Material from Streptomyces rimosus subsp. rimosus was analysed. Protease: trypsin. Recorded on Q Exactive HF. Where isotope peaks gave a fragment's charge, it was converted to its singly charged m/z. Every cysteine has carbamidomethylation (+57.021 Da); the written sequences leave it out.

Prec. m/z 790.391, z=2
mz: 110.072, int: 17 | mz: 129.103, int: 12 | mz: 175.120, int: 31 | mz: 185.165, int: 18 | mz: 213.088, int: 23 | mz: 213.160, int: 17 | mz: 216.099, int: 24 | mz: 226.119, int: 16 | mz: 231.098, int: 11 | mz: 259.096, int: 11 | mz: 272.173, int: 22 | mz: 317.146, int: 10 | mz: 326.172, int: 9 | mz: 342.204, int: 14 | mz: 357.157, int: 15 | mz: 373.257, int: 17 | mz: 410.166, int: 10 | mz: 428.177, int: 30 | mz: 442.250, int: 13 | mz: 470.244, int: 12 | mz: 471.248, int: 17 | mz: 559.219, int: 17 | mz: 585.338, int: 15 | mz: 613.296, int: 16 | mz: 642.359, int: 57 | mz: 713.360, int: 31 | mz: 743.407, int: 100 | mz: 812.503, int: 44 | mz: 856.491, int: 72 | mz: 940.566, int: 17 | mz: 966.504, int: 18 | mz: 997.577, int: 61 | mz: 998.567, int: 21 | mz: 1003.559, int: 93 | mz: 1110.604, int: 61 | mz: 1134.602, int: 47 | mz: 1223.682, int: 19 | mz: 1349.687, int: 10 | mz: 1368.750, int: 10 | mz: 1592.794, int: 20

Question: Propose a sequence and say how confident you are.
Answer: ETSQMFITGPDVVR (firm, 99%)

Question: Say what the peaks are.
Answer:
- y(1), 175.120
- y(3), 373.257
- y(5), 585.338
- y(6), 642.359
- y(7), 743.407
- y(8), 856.491
- y(9), 1003.559
- y(10), 1134.602
- y(12), 1349.687
- b(2), 231.098
- b(2)-H2O, 213.088
- b(4)-H2O, 428.177
- b(5)-H2O, 559.219
- internal SQ, 216.099
- internal TSQ, 317.146

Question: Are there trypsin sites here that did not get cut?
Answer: None.

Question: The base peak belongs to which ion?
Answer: You are looking at y(7) at m/z 743.407, which corresponds to the last 7 residues (TGPDVVR), charge 1+.

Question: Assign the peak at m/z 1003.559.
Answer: Ion: y(9). m/z: 1003.559. Corresponds to the last 9 residues (FITGPDVVR), charge 1+.